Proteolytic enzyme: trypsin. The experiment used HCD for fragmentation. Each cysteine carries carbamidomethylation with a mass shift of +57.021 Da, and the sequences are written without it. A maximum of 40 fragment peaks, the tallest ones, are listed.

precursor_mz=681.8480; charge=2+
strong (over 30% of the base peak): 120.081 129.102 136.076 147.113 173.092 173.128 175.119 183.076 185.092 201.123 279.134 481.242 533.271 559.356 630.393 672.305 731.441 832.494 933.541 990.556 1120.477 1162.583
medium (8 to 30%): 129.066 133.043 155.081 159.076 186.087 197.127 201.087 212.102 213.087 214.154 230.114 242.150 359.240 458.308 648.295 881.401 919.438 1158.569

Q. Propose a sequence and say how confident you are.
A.
1. EAGDGTTTATVLAR, probability 99%

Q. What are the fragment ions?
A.
* 832.494 = y8
* 175.119 = y1
* 731.441 = y7
* 173.092 = a2
* 630.393 = y6
* 990.556 = y10
* 201.123 = int TV
* 183.076 = b2-18
* 173.128 = int TV-28
* 559.356 = y5
* 933.541 = y9
* 201.087 = b2
* 359.240 = y3
* 458.308 = y4
* 159.076 = int GT
* 230.114 = a3
* 129.066 = int AG

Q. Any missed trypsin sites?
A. No site was missed.

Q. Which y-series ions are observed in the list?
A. y1, y3, y4, y5, y6, y7, y8, y9 and y10.

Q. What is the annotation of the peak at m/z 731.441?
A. It is y7 at m/z 731.441: the last 7 residues (TATVLAR), charge 1+.

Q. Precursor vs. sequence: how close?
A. The theoretical value, m/z 681.8466, yields a relative error of +2.0 ppm.